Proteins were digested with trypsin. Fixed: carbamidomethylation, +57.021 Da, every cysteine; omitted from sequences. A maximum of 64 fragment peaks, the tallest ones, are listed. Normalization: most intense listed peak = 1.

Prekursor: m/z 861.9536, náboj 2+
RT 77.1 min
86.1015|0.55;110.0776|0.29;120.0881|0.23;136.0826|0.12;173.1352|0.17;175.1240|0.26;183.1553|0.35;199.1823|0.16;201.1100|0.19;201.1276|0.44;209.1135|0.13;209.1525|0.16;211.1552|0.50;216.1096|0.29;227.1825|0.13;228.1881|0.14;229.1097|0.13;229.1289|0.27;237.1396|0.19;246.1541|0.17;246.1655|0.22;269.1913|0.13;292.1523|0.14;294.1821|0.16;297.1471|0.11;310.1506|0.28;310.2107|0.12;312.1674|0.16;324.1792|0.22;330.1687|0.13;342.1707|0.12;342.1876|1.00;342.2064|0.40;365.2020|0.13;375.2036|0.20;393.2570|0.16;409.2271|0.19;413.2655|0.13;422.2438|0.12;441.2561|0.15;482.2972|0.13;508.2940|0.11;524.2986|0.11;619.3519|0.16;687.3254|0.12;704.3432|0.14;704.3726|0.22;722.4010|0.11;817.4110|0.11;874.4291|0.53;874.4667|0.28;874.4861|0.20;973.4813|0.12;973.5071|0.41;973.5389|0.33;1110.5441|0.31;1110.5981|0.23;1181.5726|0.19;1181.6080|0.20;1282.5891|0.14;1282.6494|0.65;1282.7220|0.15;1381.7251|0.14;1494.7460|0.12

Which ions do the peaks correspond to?
y1 (175.1240) | y2 (246.1541) | y3 (375.2036) | y6 (704.3432) | y7 (817.4110) | y8 (874.4667) | y9 (973.5389) | y10 (1110.5981) | y11 (1181.6080) | y12 (1282.6494) | y13 (1381.7251) | b3 (342.1876) | b4 (441.2561) | y2-NH3 (229.1289) | y6-NH3 (687.3254) | b3-H2O (324.1792) | b5-H2O (524.2986) | a2 (201.1100) | a4 (413.2655) | internal TAH (310.1506) | internal PLV (310.2107) | internal SLE (330.1687) | internal VTAH (409.2271) | internal PLVTA (482.2972) | internal PLVTAH (619.3519)

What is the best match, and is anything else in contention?
MPLVTAHVGISLEEAR (prob. 0.99)

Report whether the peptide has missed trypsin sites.
It has none.

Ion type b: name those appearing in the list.
b3 and b4.